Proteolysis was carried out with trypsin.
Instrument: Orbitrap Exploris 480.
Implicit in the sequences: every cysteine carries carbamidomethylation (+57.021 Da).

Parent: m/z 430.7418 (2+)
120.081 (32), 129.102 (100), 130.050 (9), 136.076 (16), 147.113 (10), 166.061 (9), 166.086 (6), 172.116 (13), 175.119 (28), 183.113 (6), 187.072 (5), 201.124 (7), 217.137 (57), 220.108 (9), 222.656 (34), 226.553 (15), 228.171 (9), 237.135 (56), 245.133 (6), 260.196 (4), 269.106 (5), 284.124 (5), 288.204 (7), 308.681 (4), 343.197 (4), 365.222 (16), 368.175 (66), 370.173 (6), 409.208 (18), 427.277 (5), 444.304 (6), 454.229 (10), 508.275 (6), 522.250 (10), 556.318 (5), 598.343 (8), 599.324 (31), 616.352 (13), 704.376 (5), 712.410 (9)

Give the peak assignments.
y1	175.119
y3	444.304
y5	616.352
y5(2+)	308.681
y6(2+)	365.222
b2	245.133
y3-17	427.277
y5-18	598.343
y5-17	599.324
y6-17	712.410
a2	217.137

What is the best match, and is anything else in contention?
MIGDLRR - fairly high

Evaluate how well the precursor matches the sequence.
Calculated m/z: 430.7422; error: -0.9 ppm.